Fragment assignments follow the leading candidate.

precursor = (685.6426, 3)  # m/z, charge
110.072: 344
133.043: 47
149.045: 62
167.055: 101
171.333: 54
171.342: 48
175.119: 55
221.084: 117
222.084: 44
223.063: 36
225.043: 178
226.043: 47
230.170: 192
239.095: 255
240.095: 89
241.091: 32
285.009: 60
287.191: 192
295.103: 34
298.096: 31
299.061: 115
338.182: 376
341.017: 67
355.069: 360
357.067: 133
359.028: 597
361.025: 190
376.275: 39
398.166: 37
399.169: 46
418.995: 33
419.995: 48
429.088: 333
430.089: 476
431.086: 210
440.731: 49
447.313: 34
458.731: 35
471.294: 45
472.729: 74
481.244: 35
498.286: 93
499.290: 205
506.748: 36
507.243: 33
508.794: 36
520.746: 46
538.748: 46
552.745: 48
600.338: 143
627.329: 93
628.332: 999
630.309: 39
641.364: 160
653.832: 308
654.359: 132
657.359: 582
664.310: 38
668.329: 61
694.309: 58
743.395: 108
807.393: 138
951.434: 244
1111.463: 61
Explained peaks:
- immonium H, 110.072
- immonium C(cam), 133.043
- y1, 175.119
- intact tag, 230.170
- y2, 338.182
- b6++, 472.729
- b7++, 552.745
- b4-CH4SO, 630.309
- prec-CH4SO+++, 664.310
- b4, 694.309
- b5-CH4SO, 743.395
- b5, 807.393
- y8, 951.434
- y9, 1111.463
ID: (+229.16)-M(+15.99)DMALHC(+57.02)PAC(+57.02)AVDYR (prob. 55%); (+229.16)-MDM(+15.99)ALHC(+57.02)PAC(+57.02)AVDYR (prob. 30%)

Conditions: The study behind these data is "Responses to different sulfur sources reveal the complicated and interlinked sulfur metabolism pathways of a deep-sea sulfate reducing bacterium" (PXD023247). Source species: Oceanidesulfovibrio marinus. Conditions of this sample: run type: fraction series; strain: CS1; material: cells. Protease: trypsin. The mass spectrometer used was Q Exactive Plus, with HCD as the fragmentation method.